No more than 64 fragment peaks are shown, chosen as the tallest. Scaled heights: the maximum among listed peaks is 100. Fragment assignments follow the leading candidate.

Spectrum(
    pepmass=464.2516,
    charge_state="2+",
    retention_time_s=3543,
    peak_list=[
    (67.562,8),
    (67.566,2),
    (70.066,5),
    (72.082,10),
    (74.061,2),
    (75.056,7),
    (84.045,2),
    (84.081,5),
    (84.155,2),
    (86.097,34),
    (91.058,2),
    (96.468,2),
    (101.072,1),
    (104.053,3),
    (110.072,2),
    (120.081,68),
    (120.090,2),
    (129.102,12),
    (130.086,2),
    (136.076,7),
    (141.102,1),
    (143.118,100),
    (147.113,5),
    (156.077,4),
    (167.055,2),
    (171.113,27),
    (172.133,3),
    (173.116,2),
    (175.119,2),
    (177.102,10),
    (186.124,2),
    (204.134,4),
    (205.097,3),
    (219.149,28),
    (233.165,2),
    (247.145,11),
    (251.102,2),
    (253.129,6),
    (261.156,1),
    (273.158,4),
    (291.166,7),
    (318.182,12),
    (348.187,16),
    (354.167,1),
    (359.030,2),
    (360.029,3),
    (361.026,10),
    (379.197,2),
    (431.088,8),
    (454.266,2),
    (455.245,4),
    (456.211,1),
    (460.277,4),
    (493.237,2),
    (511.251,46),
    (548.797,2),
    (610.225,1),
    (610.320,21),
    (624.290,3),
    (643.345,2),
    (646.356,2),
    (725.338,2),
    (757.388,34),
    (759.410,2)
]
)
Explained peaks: 72.082 is Imm-V; 84.081 is Imm-K-NH3; 86.097 is Imm-L/I; 120.081 is Imm-F; 129.102 is y_1-H2O; 130.086 is y_1-NH3; 136.076 is Imm-Y; 143.118 is a_2; 147.113 is y_1; 171.113 is b_2; 186.124 is y_2-H2O; 204.134 is y_2; 219.149 is FV-CO internal; 247.145 is FV internal; 273.158 is y_3-H2O; 291.166 is y_3; 318.182 is b_3; 348.187 is y_4; 379.197 is y_7 2+; 455.245 is precursor-H2O 2+; 493.237 is y_5-H2O; 511.251 is y_5; 610.320 is y_6; 757.388 is y_7
Candidates:
1) GIFVYGSGK (prob. 99%)
Mods: none | Molecular formula: C44H66N10O12 | Monoisotopic mass: 926.4862 Da | Error: +2.7 ppm | Backbone bonds with an ion: 7 of 8 | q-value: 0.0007

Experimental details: Species in the dataset: Caenorhabditis briggsae and Pristionchus pacificus. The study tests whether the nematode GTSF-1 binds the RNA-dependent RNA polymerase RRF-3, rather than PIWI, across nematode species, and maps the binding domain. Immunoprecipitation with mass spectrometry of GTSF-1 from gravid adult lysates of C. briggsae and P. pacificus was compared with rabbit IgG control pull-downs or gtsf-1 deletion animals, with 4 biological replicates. Sample conditions: material: whole animals (gravid adults); genotype: wild type; treatment: IgG control (rabbit IgG); time: adult; extract: immunoprecipitation. The sample was digested using trypsin. MS instrument: Q Exactive Plus | fragmentation: HCD.